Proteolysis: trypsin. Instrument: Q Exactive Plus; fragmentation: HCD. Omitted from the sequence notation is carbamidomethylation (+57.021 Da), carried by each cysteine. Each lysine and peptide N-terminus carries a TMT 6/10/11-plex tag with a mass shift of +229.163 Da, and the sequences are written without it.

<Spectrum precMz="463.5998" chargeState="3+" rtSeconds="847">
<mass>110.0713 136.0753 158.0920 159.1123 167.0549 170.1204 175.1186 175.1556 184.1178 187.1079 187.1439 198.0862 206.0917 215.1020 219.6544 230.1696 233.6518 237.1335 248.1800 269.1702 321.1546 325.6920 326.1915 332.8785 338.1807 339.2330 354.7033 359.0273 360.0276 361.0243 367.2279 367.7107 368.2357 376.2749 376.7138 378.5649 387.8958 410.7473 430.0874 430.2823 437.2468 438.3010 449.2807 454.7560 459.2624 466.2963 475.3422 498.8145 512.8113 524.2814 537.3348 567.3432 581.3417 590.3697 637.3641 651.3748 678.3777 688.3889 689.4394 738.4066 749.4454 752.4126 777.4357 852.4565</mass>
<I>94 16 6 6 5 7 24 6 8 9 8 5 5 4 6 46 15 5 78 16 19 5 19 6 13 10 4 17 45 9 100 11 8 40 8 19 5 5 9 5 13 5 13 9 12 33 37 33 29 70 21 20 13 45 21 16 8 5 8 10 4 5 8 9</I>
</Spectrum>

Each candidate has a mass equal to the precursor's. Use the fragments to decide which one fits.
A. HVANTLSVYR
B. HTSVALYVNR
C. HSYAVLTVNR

Option A, HVANTLSVYR.

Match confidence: high, 99%
Interpreted peaks: imm(H) = 110.0713; imm(Y) = 136.0753; y1-NH3 = 158.0920; SV-CO internal = 159.1123; y1 = 175.1186; b1²⁺ = 184.1178; SV internal = 187.1079; tag ion = 230.1696; b2²⁺ = 233.6518; b3²⁺ = 269.1702; y2-NH3 = 321.1546; b4²⁺ = 326.1915; y2 = 338.1807; a1 = 339.2330; b1 = 367.2279; b5-H2O²⁺ = 367.7107; b5²⁺ = 376.7138; y3 = 437.2468; a2 = 438.3010; b2 = 466.2963; y4 = 524.2814; b3 = 537.3348; y5 = 637.3641; b4 = 651.3748; y6 = 738.4066; y7 = 852.4565